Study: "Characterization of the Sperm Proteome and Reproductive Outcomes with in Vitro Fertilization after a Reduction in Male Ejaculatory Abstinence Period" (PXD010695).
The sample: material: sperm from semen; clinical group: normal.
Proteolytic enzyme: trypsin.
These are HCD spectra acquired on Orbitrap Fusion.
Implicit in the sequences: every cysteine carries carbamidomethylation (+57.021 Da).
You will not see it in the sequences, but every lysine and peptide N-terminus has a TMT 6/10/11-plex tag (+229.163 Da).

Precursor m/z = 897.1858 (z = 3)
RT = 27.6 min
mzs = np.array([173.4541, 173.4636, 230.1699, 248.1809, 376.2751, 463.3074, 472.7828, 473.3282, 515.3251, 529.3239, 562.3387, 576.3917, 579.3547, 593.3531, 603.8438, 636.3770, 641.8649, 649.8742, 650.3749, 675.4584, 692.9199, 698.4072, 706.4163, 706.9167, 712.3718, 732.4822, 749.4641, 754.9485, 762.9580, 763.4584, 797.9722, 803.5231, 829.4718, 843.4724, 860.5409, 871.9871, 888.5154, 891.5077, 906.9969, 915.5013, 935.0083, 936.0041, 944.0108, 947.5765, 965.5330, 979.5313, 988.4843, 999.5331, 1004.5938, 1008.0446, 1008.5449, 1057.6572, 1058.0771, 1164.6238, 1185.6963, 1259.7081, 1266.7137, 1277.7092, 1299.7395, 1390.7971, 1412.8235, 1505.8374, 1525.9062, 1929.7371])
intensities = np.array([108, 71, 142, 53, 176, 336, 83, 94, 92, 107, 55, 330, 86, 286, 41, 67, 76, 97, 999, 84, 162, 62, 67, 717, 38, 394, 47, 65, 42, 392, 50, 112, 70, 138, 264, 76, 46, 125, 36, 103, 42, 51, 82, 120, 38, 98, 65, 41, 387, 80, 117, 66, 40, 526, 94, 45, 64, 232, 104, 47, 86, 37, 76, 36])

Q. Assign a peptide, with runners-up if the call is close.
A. {"KNENLQNLLCGSGAGVISK": "very high, 99%"}

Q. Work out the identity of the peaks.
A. y1 376.2751, y2 463.3074, y3 576.3917, y4 675.4584, y5 732.4822, y6 803.5231, y7 860.5409, y8 947.5765, y9 1004.5938, y10 1164.6238, y11 1277.7092, y12 1390.7971, b4^2+ 472.7828, b5^2+ 529.3239, b6 1185.6963, b6^2+ 593.3531, b7 1299.7395, b7^2+ 650.3749, b8 1412.8235, b8^2+ 706.9167, b9 1525.9062, b9^2+ 763.4584, b10^2+ 843.4724, b11^2+ 871.9871, b12^2+ 915.5013, b13^2+ 944.0108, b14^2+ 979.5313, b15^2+ 1008.0446, y11-H2O 1259.7081, b7-NH3^2+ 641.8649, b8-NH3^2+ 698.4072, b9-NH3^2+ 754.9485, b13-H2O^2+ 935.0083, b15-NH3^2+ 999.5331, p-NH3^3+ 891.5077, whole tag 230.1699, b15^2+ 13C 1008.5449